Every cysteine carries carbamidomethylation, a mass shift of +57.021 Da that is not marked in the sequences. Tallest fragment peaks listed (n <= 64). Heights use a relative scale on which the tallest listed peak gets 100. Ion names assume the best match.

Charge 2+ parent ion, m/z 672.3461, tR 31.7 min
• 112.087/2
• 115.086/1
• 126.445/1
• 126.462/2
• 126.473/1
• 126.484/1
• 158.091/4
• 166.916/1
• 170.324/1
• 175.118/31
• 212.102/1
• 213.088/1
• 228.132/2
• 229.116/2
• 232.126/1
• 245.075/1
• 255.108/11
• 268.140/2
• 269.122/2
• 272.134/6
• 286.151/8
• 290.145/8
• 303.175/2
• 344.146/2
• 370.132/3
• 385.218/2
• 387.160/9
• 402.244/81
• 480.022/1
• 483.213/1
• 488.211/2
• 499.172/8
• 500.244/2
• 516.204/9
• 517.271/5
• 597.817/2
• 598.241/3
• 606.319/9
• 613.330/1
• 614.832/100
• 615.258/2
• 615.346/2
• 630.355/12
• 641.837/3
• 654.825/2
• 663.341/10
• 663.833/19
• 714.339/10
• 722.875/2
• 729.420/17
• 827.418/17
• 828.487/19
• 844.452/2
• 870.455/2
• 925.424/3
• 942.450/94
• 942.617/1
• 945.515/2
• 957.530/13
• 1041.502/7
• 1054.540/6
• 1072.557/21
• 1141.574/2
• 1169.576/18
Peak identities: y1 +R = 175.118, y2 +Q = 303.175, y3 +V = 402.244, y4 +D = 517.271, y5 +L = 630.355, y6 +V = 729.420, y7 +V = 828.487, y8 +E = 957.530, y9 +D = 1072.557, y10(2+) +R = 614.832, b2 +DR = 272.134, b3 +D = 387.160, b4 +E = 516.204, b6 +VV = 714.339, b7 +L = 827.418, b8 +D = 942.450, b9 +V = 1041.502, b10 +Q = 1169.576, y1-NH3 = 158.091, y2-NH3 = 286.151, y3-NH3 = 385.218, y4-NH3 = 500.244, y5-NH3 = 613.330, y9-H2O = 1054.540, y10-NH3(2+) = 606.319, b2-NH3 = 255.108, b3-NH3 = 370.132, b4-NH3 = 499.172, b5-NH3 = 598.241, b8-NH3 = 925.424, a4 = 488.211, a10 = 1141.574, prec-H2O(2+) = 663.341, prec-NH3(2+) = 663.833, internal VQ = 228.132, internal EV = 229.116, internal DE = 245.075, imm. R-NH3 = 112.087
Putative peptide: DRDEVVLDVQR
Posterior probability: 0.90
Lower-ranked matches: -
Formula: C55H94N18O21
Bond coverage: 10 of 10
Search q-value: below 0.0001
Source protein: G domain-containing protein (SMACR_05289, A0A8S8ZJY5)
Position in protein: 146-156
Taxon: Sordaria macrospora
Order not shown by the fragments: none

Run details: The material is from Sordaria macrospora. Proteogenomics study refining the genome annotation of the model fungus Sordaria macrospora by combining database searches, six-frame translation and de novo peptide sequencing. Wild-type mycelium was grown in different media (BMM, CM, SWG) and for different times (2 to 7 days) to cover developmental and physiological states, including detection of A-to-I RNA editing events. The proteins had been digested by trypsin.